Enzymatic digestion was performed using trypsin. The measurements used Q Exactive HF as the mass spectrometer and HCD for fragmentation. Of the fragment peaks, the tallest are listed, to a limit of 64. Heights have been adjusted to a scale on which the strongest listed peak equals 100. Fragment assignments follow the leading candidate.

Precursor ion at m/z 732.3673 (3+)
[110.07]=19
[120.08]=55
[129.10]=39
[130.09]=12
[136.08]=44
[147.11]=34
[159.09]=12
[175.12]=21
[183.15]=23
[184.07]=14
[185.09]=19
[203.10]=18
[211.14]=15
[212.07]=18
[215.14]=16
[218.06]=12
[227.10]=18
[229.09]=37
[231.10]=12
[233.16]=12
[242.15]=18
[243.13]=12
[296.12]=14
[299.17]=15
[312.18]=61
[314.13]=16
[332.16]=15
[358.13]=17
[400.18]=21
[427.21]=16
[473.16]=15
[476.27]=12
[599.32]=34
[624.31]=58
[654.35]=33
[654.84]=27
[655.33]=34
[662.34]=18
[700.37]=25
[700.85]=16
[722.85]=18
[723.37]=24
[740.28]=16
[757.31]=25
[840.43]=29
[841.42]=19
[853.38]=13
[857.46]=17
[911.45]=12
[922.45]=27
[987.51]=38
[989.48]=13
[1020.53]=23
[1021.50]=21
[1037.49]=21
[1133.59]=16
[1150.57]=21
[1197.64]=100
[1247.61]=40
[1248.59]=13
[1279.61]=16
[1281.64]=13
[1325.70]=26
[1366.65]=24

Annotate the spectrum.
y1 = 175.12, y2 = 312.18, y3 = 427.21, y7 = 840.43, y8 = 987.51, y10 = 1197.64, y10++ = 599.32, y11 = 1325.70, b2 = 229.09, b3 = 358.13, b4 = 473.16, b7 = 757.31, y11-H2O++ = 654.35, y11-NH3++ = 654.84, b2-NH3 = 212.07, b7-NH3 = 740.28, b8-NH3 = 853.38, int NAI = 299.17, Imm-H = 110.07, Imm-F = 120.08

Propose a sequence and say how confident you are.
NNEDVNAIQPLFSVNIDHR
Confidence in the match: 0.99

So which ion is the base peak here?
Peak at m/z 1197.64, assigned y10: the last 10 residues (PLFSVNIDHR), charge 1+.

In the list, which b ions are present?
b2, b3, b4 and b7.